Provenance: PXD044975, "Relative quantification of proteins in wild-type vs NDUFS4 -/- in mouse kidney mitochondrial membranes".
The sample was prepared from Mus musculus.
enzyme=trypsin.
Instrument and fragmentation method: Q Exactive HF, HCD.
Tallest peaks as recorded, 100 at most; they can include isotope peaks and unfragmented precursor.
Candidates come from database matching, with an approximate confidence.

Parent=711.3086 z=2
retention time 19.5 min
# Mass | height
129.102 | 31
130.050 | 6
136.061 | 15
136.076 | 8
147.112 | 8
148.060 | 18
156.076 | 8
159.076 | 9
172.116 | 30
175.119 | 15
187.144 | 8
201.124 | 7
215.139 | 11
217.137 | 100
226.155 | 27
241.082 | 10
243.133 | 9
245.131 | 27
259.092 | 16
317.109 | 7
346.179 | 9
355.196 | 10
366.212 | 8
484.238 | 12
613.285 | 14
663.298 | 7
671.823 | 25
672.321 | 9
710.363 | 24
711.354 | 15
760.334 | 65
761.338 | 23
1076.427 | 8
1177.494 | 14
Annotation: 148.060 y1, 760.334 y6, 1076.427 y10, 1177.494 y11, 245.131 b2, 346.179 b3, 130.050 y1-H2O, 259.092 y2-H2O, 217.137 a2, 159.076 int(TG), 187.144 int(LT-CO), 215.139 int(LT), 226.155 int(PK), 317.109 int(GSGD), 355.196 int(PKE), 484.238 int(PKEE), 613.285 int(PKEEE), 761.338 y6 M+1
ID: MLTGSGDPKEEEE
Confidence: 85%
Monoisotopic mass: 1420.6028 Da | Mass error: -0.1 ppm | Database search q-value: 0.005 | From protein: Cytochrome b-c1 complex subunit 6, mitochondrial (Uqcrh, P99028) | Location: 9-21 | Taxon: Mus musculus | Measured neutral mass: 1420.603 Da | Specificity: one end was not made by the enzyme